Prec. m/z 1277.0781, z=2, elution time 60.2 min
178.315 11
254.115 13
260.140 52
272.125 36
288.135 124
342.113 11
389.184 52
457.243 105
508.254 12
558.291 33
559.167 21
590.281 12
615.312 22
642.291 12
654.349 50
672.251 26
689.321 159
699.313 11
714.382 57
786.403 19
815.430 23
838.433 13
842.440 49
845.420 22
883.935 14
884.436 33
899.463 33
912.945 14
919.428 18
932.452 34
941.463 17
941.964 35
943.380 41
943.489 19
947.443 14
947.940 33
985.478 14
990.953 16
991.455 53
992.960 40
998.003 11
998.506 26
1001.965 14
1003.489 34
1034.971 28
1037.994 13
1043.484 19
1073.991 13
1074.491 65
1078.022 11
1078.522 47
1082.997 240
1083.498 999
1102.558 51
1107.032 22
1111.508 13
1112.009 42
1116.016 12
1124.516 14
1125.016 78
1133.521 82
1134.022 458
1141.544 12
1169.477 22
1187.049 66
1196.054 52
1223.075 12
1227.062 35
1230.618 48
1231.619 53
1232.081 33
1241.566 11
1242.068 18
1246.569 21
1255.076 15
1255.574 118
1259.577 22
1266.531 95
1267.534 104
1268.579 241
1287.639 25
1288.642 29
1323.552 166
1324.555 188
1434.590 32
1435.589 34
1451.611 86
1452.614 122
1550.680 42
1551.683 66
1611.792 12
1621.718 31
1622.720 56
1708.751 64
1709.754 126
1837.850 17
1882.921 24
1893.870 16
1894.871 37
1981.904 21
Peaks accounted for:
| m/z | ion |
|---|---|
| 342.11 | y2 +C[Carbamidomethyl]Y |
| 559.17 | y4 +C[Carbamidomethyl]G |
| 672.25 | y5 +L |
| 943.38 | y7 +RD |
| 1169.48 | y9 +PE |
| 1266.53 | y10 +P |
| 1323.55 | y11 +G |
| 1451.61 | y12 +Q |
| 1550.68 | y13 +V |
| 1621.72 | y14 +A |
| 1708.75 | y15 +S |
| 1893.87 | y17 +GK |
| 947.44 | y17++ |
| 990.95 | y18++ +S |
| 1083.00 | y20++ +PS |
| 1133.52 | y21++ +T |
| 288.14 | b2 +TW |
| 389.18 | b3 +T |
| 845.42 | b8 |
| 932.45 | b9 +S |
| 1003.49 | b10 +A |
| 1102.56 | b11 +V |
| 1230.62 | b12 +Q |
| 1287.64 | b13 +G |
| 941.46 | b18++ |
| 998.00 | b19++ +L |
| 1078.02 | b20++ +C[Carbamidomethyl] |
| 1434.59 | y12-NH3 |
| 1073.99 | y20-H2O++ |
| 1074.49 | y20-NH3++ |
| 1124.52 | y21-H2O++ |
| 1125.02 | y21-NH3++ |
| 642.29 | b6-H2O |
| 699.31 | b7-H2O |
| 985.48 | b10-H2O |
| 260.14 | a2 |
| 1268.58 | prec-NH3++ |
| 254.12 | int. PSS-H2O |
| 272.13 | int. PSS |
| 457.24 | int. PSSGK |
| 941.96 | b18++ 13C |
| 1231.62 | b12 13C |
| 1267.53 | y10 13C |
| 1288.64 | b13 13C |
| 1324.56 | y11 13C |
| 1435.59 | y12-NH3 13C |
| 1452.61 | y12 13C |
| 1551.68 | y13 13C |
| 1622.72 | y14 13C |
| 1709.75 | y15 13C |
Candidates, best first:
1) TWTPSSGKSAVQGPPERDLC[Carbamidomethyl]GC[Carbamidomethyl]Y	firm, 99%
PTMs: carbamidomethylation on C20 and carbamidomethylation on C22; Formula: C108H165N31O37S2; Precursor mass error: -0.3 ppm; Matched intensity: 50%; Cleavages seen: 16 of 22; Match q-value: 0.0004; Precursor neutral mass: 2552.142 Da; Stretches of unproven order: T1-W2, P4-S5, G7-K8, P15-E16, R17-D18, C22-Y23

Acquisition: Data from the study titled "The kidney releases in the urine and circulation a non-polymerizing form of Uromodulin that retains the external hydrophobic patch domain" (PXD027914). The sample comes from Homo sapiens. Conditions of this sample: method: Orbitrap Fusion Lumos, chymotrypsin digest, EThcD. Proteins were cut into peptides with chymotrypsin. For these spectra the fragmentation method was HCD.